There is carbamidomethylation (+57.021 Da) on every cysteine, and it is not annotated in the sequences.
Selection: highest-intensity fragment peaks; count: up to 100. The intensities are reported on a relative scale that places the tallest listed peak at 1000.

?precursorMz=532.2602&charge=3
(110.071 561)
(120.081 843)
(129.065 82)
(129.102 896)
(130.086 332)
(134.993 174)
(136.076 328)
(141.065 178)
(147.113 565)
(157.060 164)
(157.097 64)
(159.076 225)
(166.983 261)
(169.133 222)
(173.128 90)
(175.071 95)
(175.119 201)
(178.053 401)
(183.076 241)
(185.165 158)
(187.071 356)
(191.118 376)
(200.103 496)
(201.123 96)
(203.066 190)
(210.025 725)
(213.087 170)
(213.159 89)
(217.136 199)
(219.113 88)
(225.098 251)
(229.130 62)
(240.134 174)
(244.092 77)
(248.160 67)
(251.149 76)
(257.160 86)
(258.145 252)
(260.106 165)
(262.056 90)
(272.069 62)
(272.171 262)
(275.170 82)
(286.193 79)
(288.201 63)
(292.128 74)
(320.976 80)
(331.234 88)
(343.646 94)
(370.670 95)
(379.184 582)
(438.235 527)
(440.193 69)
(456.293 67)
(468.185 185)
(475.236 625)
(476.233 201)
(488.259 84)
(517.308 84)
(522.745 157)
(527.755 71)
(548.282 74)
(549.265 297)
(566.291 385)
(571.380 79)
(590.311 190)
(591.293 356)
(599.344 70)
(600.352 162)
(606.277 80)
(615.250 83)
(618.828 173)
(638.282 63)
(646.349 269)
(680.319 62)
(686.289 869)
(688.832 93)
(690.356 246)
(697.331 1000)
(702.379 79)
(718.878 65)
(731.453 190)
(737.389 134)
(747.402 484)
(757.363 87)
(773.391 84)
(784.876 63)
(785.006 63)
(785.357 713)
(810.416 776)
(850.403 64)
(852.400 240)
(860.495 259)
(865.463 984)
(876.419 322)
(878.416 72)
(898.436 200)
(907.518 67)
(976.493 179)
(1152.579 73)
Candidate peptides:
- AFSHNEVLMQYQK [0.99]
Mods: none
Calculated monoisotopic mass: 1593.7610 Da
Precursor error: -1.4 ppm
Share of listed intensity explained: 42%
Bonds covered: 9 of 12
Source protein: Zinc finger protein 567 (ZNF567, Q8N184)
Species: Homo sapiens
Neutral mass: 1593.759 Da
Explained peaks: [(147.113, "y1"), (275.170, "y2"), (438.235, "y3"), (566.291, "y4"), (697.331, "y5"), (810.416, "y6"), (1152.579, "y9"), (688.832, "y11(2+)"), (219.113, "b2"), (686.289, "b6"), (343.646, "b6(2+)"), (785.357, "b7"), (898.436, "b8"), (129.102, "y1-H2O"), (130.086, "y1-NH3"), (257.160, "y2-H2O"), (258.145, "y2-NH3"), (548.282, "y4-H2O"), (549.265, "y4-NH3"), (191.118, "a2"), (757.363, "a7"), (468.185, "int. SHNE"), (110.071, "immonium H"), (120.081, "immonium F"), (136.076, "immonium Y")]

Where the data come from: Species of origin: Homo sapiens. Experimental condition: strain: HEK293T; material: cells; genotype: FLAG-KAP1 overexpression. The protein sample was treated with trypsin for digestion. Recorded with HCD fragmentation (instrument: Q Exactive).